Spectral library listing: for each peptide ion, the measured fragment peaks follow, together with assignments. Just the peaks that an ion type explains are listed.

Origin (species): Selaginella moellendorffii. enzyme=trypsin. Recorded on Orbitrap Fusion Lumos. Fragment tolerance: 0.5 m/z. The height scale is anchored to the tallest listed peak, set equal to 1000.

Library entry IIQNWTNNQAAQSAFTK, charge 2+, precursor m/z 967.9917
553.51[388] "y5"
681.56[424] "y6"
752.59[354] "y7"
753.45[149] "y7 iso1"
756.70[135] "b6"
823.66[383] "y8"
824.70[164] "y8 iso1"
855.23[1000] "y15^2+"
870.79[155] "b7"
1065.84[345] "y10"
1066.87[147] "y10 iso1"
1095.78[242] "b9-NH3"
1112.86[172] "b9"
1179.84[548] "y11"
1180.81[144] "y11 iso1"
1237.90[168] "b11-NH3"
1254.88[276] "b11"
1263.85[229] "y12-NH3"
1280.90[984] "y12"
1281.88[438] "y12 iso1"
1382.99[252] "b12"
1466.97[392] "y13"
1522.98[139] "b14-H2O"
1541.11[211] "b14"
1581.08[290] "y14"
1582.12[134] "y14 iso1"
Estimated confidence: 99%

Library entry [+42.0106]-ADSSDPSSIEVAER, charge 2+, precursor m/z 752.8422
375.29[150] "y3 or a4"
474.39[101] "y4"
500.25[176] "b5-H2O"
518.36[109] "b5"
603.49[481] "y5"
696.47[377] "y13^2+"
702.28[157] "b7"
716.60[81] "y6"
744.16[699] "precursor-H2O^2+"
789.56[90] "b8"
803.65[134] "y7"
884.52[303] "b9-H2O"
890.63[89] "y8"
902.68[154] "b9"
987.72[1000] "y9"
988.71[563] "y9 iso1"
1031.72[117] "b10"
1102.81[326] "y10"
1103.75[139] "y10 iso1"
1130.67[259] "b11"
1131.74[103] "b11 iso1"
1201.74[126] "b12"
Estimated confidence: 99%

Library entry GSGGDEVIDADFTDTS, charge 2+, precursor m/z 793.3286
503.44[78] "b6"
570.38[155] "y5"
584.43[80] "b7-H2O"
602.41[224] "b7"
685.43[395] "y6"
686.48[166] "y6 iso1"
697.49[216] "b8-H2O"
698.45[115] "b8-H2O iso1"
715.54[836] "b8"
716.41[236] "b8 iso1"
738.46[109] "y7-H2O"
756.50[203] "y7"
757.55[113] "y7 iso1"
784.40[655] "precursor-H2O^2+"
830.53[207] "b9"
831.52[108] "b9 iso1"
871.54[1000] "y8"
872.53[290] "y8 iso1"
901.63[584] "b10"
902.61[126] "b10 iso1"
984.64[397] "y9"
985.59[156] "y9 iso1"
1016.58[339] "b11"
1017.59[107] "b11 iso1"
1083.73[161] "y10"
1163.72[230] "b12"
1164.83[80] "b12 iso1"
1264.79[188] "b13"
Estimated confidence: 99%

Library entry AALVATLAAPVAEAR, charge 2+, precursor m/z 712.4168
428.37[227] "y4-H2O"
622.58[288] "b7-H2O"
625.48[65] "y6-NH3"
640.51[306] "b7"
642.54[691] "y6"
643.51[201] "y6 iso1"
693.65[448] "b8-H2O"
703.29[1000] "precursor-H2O^2+"
764.68[203] "b9-H2O"
765.71[68] "b9-H2O iso1"
782.66[520] "b9"
783.73[76] "b9 iso1"
784.66[775] "y8"
785.55[224] "y8 iso1"
861.60[110] "b10-H2O"
862.71[70] "b10-H2O iso1"
897.70[126] "y9"
1049.87[95] "b12"
Estimated confidence: 99%

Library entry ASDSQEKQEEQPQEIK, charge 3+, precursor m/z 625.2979
489.20[49] "b5"
567.05[353] "b10^2+"
572.99[424] "y14^3+"
614.57[1000] "y5"
615.43[519] "y5 iso1"
693.85[186] "y11^2+"
742.56[150] "y6"
743.67[167] "b13^2+"
757.81[95] "y12^2+"
801.34[192] "y13^2+"
807.90[107] "b14^2+"
858.54[277] "y14^2+"
871.58[164] "y7"
872.77[67] "y7 iso1"
1132.61[78] "b10"
Estimated confidence: 99%